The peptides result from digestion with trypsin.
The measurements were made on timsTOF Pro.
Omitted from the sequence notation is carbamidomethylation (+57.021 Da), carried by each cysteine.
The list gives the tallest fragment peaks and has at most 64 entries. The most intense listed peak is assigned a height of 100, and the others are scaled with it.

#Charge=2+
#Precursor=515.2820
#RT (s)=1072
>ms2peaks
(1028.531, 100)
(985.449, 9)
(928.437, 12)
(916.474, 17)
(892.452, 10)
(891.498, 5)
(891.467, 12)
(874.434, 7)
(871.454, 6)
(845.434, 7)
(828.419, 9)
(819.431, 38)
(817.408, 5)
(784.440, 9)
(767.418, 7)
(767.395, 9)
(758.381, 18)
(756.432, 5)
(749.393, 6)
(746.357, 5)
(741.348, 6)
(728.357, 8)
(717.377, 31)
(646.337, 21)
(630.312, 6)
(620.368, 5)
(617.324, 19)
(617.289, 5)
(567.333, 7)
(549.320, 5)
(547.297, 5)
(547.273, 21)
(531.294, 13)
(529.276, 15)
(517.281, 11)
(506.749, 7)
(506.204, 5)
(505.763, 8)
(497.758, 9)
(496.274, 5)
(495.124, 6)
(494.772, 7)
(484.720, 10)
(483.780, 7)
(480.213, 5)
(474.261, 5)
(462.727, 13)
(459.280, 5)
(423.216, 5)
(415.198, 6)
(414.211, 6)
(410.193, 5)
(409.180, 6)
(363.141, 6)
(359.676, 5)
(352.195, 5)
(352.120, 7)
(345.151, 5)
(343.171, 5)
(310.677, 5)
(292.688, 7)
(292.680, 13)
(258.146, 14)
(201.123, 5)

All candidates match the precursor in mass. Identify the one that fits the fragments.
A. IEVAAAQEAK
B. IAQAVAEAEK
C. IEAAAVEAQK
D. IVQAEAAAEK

Select B (IAQAVAEAEK).

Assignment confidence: very strong
Peak assignments:
y(2)-H2O 258.146
y(8)-H2O(2+) 414.211
y(8)(2+) 423.216
y(5) 547.273
y(6) 646.337
y(7) 717.377
y(8)-NH3 828.419
y(8) 845.434
y(9) 916.474